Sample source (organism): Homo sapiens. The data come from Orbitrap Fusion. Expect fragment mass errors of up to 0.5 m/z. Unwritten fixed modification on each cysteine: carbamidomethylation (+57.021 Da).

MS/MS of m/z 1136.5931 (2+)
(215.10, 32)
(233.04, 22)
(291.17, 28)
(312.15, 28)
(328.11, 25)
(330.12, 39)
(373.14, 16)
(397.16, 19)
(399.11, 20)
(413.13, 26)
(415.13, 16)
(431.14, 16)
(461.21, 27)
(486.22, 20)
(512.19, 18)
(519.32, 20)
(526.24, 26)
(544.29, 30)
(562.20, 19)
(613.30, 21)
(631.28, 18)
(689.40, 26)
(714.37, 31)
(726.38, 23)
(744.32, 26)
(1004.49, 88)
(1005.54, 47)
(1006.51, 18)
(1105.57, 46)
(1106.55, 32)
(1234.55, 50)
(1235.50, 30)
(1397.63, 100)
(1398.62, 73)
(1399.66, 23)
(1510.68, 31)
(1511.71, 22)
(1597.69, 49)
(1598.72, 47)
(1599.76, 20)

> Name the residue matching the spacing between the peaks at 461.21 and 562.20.
The gap is 100.99, which matches threonine (T), residue mass 101.05.

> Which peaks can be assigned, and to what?
| m/z | ion |
|---|---|
| 215.10 | b2-H2O |
| 233.04 | b2 |
| 291.17 | y2 |
| 328.11 | b3-H2O |
| 461.21 | b4 |
| 519.32 | y4 |
| 544.29 | b5-H2O or y10-H2O++ |
| 562.20 | b5 |
| 689.40 | y6 |
| 744.32 | b7-H2O |
| 1004.49 | y9 |
| 1005.54 | y9 isotope |
| 1105.57 | y10 |
| 1106.55 | y10 isotope |
| 1234.55 | y11 |
| 1235.50 | y11 isotope |
| 1397.63 | y12 |
| 1398.62 | y12 isotope |
| 1510.68 | y13 |
| 1511.71 | y13 isotope |
| 1597.69 | y14 |
| 1598.72 | y14 isotope |

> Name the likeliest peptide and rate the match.
MTLDTLSIYETPSMGLLDK[Label:13C(6)15N(2)]K[Label:13C(6)15N(2)]
Conf.: 99%
Alternative assignments: nothing close

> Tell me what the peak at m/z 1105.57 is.
Identity of m/z 1105.57: y10 - the last 10 residues (TPSMGLLDKK), charge 1+.

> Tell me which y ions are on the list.
y2, y4, y6, y9, y10, y11, y12, y13 and y14.

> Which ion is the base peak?
Ion y12 is the peak at m/z 1397.63: the last 12 residues (YETPSMGLLDKK), charge 1+.

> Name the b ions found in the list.
b2, b4 and b5.